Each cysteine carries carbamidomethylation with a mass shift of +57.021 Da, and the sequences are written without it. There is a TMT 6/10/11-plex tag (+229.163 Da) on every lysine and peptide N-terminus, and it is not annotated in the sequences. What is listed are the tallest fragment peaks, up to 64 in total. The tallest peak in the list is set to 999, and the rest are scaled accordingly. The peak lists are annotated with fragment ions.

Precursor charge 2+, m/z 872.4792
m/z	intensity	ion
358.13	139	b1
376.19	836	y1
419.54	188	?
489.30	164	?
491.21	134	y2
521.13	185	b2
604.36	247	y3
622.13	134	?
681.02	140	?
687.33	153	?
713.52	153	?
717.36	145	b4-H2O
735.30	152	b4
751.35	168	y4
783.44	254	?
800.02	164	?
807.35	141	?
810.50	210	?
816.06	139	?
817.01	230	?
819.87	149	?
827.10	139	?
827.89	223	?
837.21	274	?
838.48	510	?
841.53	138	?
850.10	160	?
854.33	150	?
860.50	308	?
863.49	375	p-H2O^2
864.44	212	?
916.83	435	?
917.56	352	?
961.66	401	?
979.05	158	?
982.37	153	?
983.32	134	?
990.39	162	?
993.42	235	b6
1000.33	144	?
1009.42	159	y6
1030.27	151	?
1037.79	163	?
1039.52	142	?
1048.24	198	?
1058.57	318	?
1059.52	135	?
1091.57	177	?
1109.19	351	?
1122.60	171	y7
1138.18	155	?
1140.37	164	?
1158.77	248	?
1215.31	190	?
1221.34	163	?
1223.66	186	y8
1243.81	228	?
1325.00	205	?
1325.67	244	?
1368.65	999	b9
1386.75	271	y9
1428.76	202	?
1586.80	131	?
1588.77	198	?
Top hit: QYTLEEFLDK
Est. probability: 99%
Modifications: only the fixed ones | Formula: C75[13C]8H128N14[15N]2O24 | Share of listed intensity explained: 30% | Bonds covered: 8 of 9 | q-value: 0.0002 | Source protein: Citron Rho-interacting kinase (CIT, O14578) | Protein's organism: Homo sapiens | Observed mass: 1742.944 Da | Order taken from the database: none

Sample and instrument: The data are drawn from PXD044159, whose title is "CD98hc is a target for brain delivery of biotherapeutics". Sample organism: Homo sapiens. Proteins were proteolysed with trypsin. Spectra were recorded on Orbitrap Fusion using CID fragmentation. Fragment masses are of low resolution, good to about 0.5 m/z.